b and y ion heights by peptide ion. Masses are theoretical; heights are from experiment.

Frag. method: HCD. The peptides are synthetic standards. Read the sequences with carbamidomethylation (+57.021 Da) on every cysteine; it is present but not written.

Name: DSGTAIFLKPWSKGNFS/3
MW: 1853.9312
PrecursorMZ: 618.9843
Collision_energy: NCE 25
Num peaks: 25
106.0499 3 y1
203.0663 35 b2
253.1183 2 y2
260.0877 4 b3
361.1354 22 b4
432.1725 15 b5
461.7245 22 y8^2
525.7720 17 y9^2
545.2566 8 b6
552.2776 2 y5
582.3140 12 y10^2
639.3097 5 y6
655.8482 80 y11^2
692.3250 4 b7
712.3903 90 y12^2
747.9088 87 y13^2
798.4327 27 y14^2
805.4091 4 b8
825.3890 3 y7
826.9434 100 y15^2
870.4594 3 y16^2
875.4516 6 b16^2
922.4418 36 y8
1050.5367 3 y9
1163.6207 1 y10

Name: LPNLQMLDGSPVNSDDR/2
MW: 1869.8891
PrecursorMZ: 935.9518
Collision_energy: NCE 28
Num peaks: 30
175.1190 20 y1
211.1441 11 b2
290.1459 29 y2
325.1870 54 b3
405.1729 5 y3
438.2711 34 b4
492.2049 12 y4
566.3297 41 b5
606.2478 19 y5
697.3702 41 b6
705.3162 1 y6
773.8619 1 y14^2
802.3690 81 y7
810.4542 17 b7
830.8834 5 y15^2
879.4098 66 y16^2
889.4010 21 y8
925.4811 33 b8
946.4225 100 y9
982.5026 6 b9
1061.4495 79 y10
1069.5347 13 b10
1174.5334 64 y11
1265.6559 3 b12
1305.5740 68 y12
1379.6987 1 b13
1433.6326 30 y13
1546.7166 9 y14
1581.7577 2 b15
1660.7595 7 y15

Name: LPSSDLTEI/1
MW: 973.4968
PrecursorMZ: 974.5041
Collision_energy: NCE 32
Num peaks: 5
211.1441 15 b2
500.2351 100 b5
613.3192 25 b6
843.4094 17 b8
861.4200 23 y8

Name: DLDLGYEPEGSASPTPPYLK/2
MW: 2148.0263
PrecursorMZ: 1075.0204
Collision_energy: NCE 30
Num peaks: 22
147.1128 4 y1
229.1183 23 b2
260.1969 5 y2
344.1452 69 b3
457.2293 5 b4
514.2507 24 b5
520.3130 9 y4
617.3657 97 y5
672.3457 14 y13^2
677.3141 19 b6
718.4134 3 y6
806.3567 14 b7
815.4662 23 y7
902.4982 18 y8
973.5353 8 y9
1060.5674 5 y10
1117.5887 15 y11
1246.6313 3 y12
1343.6842 100 y13
1472.7268 18 y14
1635.7900 5 y15
1692.8115 8 y16

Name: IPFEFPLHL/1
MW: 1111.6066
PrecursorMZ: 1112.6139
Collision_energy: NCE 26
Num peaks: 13
269.1608 25 y2
358.2125 3 b3
382.2449 3 y3
479.2976 100 y4
487.2551 9 b4
626.3661 42 y5
634.3235 28 b5
731.3763 12 b6
755.4086 15 y6
844.4603 34 b7
902.4771 22 y7
981.5193 70 b8
999.5298 41 y8

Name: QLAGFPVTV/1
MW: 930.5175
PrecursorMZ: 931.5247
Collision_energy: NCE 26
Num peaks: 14
219.1339 8 y2
242.1499 6 b2
313.1870 4 b3
318.2024 1 y3
370.2085 7 b4
415.2551 100 y4
517.2769 41 b5
562.3235 10 y5
614.3297 5 b6
619.3450 5 y6
690.3821 8 y7
713.3981 14 b7
803.4662 1 y8
814.4457 10 b8